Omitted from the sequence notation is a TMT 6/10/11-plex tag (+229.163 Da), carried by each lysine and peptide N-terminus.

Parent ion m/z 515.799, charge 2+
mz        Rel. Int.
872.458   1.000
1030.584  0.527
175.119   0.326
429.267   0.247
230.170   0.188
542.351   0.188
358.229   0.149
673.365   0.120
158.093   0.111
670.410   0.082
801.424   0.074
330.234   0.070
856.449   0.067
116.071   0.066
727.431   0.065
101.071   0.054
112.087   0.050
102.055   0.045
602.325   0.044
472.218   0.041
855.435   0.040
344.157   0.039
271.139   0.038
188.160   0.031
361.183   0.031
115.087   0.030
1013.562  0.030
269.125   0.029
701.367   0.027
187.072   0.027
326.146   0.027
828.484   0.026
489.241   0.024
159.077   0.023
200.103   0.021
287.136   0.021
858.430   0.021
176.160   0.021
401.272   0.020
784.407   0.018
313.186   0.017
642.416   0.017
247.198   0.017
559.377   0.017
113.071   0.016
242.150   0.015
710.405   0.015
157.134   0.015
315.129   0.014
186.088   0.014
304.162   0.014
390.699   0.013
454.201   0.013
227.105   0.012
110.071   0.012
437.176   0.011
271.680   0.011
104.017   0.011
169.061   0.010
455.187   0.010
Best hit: QALQGER
Probability: 0.90
Modified residues: only the fixed ones | Monoisotopic mass: 1029.5770 Da | Share of listed intensity explained: 58% | Protein's organism: Mus musculus | Precursor neutral mass: 1029.583 Da | Order not shown by the fragments: none
Marked peaks:
  175.119 y1+
  304.162 y2+
  361.183 y3+
  489.241 y4+
  602.325 y5+
  673.365 y6+
  358.229 b1+
  429.267 b2+
  542.351 b3+
  670.410 b4+
  727.431 b5+
  158.093 y1-NH3+
  287.136 y2-NH3+
  344.157 y3-NH3+
  472.218 y4-NH3+
  710.405 b5-NH3+
  330.234 a1+
  401.272 a2+
  642.416 a4+
  1030.584 precursor+
  313.186 int ALQ
  315.129 int QGE
  101.071 immonium Q
  102.055 immonium E
  112.087 immonium R-NH3
  230.170 whole tag

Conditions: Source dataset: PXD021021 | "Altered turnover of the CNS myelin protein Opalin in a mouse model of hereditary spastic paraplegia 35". The analysed material came from Mus musculus. Myelin purified from brain by sucrose gradient; acetone precipitation, DTT reduction, acrylamide alkylation, trypsin digestion, TMTsixplex labelling, OFFGEL fractionation (12 fractions), StageTip desalting; Easy-nLC C18 60 min gradient, Orbitrap Velos HCD top10. Recorded for this sample: material: brain myelin; mixed conditions: wild type and FA2H knockout at 6, 13 and 17 months. Digestion: trypsin. MS instrument: LTQ Orbitrap Velos. Multiply charged fragments may be listed at their singly charged m/z, since the data were charge-deconvoluted.